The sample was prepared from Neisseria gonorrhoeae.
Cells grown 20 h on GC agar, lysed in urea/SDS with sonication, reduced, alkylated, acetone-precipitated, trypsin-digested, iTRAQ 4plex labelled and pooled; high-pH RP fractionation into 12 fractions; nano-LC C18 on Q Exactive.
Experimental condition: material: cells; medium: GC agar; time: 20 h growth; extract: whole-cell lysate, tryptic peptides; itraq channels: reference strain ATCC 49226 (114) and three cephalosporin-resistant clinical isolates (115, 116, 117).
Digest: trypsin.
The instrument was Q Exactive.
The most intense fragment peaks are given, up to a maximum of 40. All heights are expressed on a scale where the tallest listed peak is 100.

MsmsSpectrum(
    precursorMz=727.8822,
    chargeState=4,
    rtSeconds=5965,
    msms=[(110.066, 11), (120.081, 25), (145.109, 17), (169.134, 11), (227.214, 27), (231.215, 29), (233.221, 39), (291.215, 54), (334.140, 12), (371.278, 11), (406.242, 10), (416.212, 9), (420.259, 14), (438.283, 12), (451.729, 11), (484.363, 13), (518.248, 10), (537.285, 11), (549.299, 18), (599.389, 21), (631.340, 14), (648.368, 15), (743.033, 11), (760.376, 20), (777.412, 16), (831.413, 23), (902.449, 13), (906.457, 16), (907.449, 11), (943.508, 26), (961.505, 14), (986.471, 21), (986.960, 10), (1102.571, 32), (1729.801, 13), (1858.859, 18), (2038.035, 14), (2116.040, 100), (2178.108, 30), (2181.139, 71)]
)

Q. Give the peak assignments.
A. y1 at 291.215, y2 at 420.259, y3 at 549.299, y4 at 648.368, y5 at 777.412, y6 at 906.457, y8 at 1102.571, b2 at 371.278, b3 at 484.363, b4 at 599.389, b7 at 961.505, y4-NH3 at 631.340, y5-NH3 at 760.376, b7-H2O at 943.508, int FAD at 334.140, Imm-F at 120.081, cleaved tag at 145.109

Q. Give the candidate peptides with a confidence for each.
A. (+144.10)-ILIDQM(+15.99)SIFADLQGTPVEEVEEK(+144.10)
Probability correct: 0.99